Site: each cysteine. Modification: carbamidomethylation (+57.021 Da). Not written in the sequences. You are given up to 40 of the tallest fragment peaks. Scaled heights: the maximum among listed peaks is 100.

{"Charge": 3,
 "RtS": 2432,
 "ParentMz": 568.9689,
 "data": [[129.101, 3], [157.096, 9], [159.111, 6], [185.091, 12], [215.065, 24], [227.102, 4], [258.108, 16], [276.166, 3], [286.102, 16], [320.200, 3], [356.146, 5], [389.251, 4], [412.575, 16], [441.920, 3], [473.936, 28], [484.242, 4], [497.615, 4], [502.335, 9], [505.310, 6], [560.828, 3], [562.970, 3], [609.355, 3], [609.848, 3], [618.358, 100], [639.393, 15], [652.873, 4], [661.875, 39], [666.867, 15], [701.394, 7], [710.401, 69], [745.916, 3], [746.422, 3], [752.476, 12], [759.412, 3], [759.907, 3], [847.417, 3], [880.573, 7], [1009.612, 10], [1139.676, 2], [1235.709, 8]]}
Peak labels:
- 276.166: y2 +TR
- 389.251: y3 +I
- 502.335: y4 +L
- 639.393: y5 +H
- 320.200: y5²⁺
- 752.476: y6 +L
- 880.573: y7 +K
- 1009.612: y8 +E
- 505.310: y8²⁺
- 1235.709: y10 +PE
- 618.358: y10²⁺
- 661.875: y11²⁺ +S
- 710.401: y12²⁺ +P
- 473.936: y12³⁺
- 745.916: y13²⁺ +A
- 497.615: y13³⁺
- 215.065: b2 +(+42.01)-GD
- 286.102: b3 +A
- 560.828: y9-H2O²⁺
- 609.355: y10-H2O²⁺
- 609.848: y10-NH3²⁺
- 652.873: y11-H2O²⁺
- 701.394: y12-H2O²⁺
- 258.108: a3
- 562.970: precursor-H2O³⁺
- 157.096: int. PS-CO
- 185.091: int. PS
- 227.102: int. PE
- 356.146: int. PEE
- 484.242: int. PEEK
- 746.422: y13²⁺ iso1
Best match: (+42.01)-GDAPSPEEKLHLITR
P(correct): 99%
Mods: acetylation on the N-terminus
Elemental formula: C74H121N21O25
Matched intensity: 89%
Backbone bonds with an ion: 11 of 14
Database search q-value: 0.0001
Protein: Tyrosine--tRNA ligase, cytoplasmic (YARS1, P54577)
Residues: 2-16
Protein's organism: Homo sapiens

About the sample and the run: Taxonomy: Homo sapiens. Conditions of this sample: strain: HAP1; material: cells; genotype: ADO knockout, transfected with JUNB-FLAG plasmid; health: chronic myelogenous leukemia derived cell line; treatment: non-targeting control siRNA; dose: 25 nM siRNA; medium: IMDM; extract: JUNB-FLAG immunoprecipitation (Flag-Trap), Arg-C digest. Instrument: Orbitrap Eclipse; fragmentation: HCD.